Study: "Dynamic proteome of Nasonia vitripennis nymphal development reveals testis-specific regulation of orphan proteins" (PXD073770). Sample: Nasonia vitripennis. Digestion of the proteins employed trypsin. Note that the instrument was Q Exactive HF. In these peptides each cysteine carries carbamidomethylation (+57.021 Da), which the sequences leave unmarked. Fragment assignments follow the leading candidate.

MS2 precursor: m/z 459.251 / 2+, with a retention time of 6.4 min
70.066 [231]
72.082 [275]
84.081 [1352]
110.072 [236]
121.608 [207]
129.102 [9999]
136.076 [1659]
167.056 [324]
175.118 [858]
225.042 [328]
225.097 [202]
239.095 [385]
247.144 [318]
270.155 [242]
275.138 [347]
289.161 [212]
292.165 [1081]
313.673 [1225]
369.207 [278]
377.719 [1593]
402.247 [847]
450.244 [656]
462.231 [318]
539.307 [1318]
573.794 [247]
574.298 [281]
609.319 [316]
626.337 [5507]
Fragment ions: y1 +R at 175.118, y2 +N at 289.161, y3 +L at 402.247, y4 +H at 539.307, y4^2+ at 270.155, y5 +S at 626.337, y5^2+ at 313.673, y6^2+ +K at 377.719, b2 +YK at 292.165, y6-NH3^2+ at 369.207, b2-NH3 at 275.138, prec-H2O^2+ at 450.244, internal-SH at 225.097, immonium K-NH3 at 84.081, immonium H at 110.072, immonium Y at 136.076
ID: YKSHLNR [very high, 99%]
Modifications: none; Molecular formula: C40H64N14O11; Share of listed intensity explained: 57%; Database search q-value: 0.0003; From protein: Uncharacterized protein (A0A7M7TCF4); Taxon: Nasonia vitripennis; Order not fixed by the main ion series: none